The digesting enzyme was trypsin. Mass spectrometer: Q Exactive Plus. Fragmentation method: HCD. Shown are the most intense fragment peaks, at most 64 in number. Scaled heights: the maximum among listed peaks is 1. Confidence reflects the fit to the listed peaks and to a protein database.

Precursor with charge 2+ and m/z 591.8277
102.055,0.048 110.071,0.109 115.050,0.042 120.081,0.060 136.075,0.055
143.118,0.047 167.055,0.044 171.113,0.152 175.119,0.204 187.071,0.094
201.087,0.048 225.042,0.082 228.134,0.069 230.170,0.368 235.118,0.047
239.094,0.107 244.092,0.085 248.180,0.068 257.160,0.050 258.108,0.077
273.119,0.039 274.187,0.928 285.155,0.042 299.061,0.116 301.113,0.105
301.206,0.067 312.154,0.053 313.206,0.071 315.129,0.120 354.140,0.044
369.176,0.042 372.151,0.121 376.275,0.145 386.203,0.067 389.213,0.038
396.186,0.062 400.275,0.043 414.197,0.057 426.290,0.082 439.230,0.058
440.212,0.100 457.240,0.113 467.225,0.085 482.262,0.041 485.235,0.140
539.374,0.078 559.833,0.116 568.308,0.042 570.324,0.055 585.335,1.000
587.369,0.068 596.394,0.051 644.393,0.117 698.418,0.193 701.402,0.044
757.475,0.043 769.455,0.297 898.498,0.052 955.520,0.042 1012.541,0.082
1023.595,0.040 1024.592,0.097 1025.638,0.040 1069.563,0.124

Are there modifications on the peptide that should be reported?
Nope.

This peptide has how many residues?
12 residues in total.

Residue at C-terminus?
R = arginine.

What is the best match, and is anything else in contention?
LGGGEAIPVDVR
Estimated confidence: almost certain

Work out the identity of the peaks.
102.055 (imm E) | 115.050 (int(GG)) | 143.118 (a2) | 171.113 (b2) | 175.119 (y1) | 187.071 (int(GE)) | 201.087 (int(EA)) | 228.134 (b3) | 244.092 (int(GGE)) | 257.160 (y2-NH3) | 258.108 (int(GEA)) | 274.187 (y2) | 285.155 (b4) | 301.113 (int(GGGE)) | 312.154 (int(PVD)) | 315.129 (int(GGEA)) | 386.203 (a5) | 389.213 (y3) | 396.186 (b5-H2O) | 414.197 (b5) | 457.240 (a6) | 467.225 (b6-H2O) | 485.235 (b6) | 568.308 (y5-NH3) | 585.335 (y5) | 698.418 (y6) | 769.455 (y7) | 898.498 (y8) | 955.520 (y9) | 1012.541 (y10) | 1069.563 (y11)

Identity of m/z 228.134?
Ion: b3. m/z: 228.134. Corresponds to the first 3 residues (LGG), charge 1+.

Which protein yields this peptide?
DNA-binding transcriptional regulator NtrC (E8L03_12085, A0ABX6NGC6), residues 265 to 276 (not unique: other genes encoding it, 1).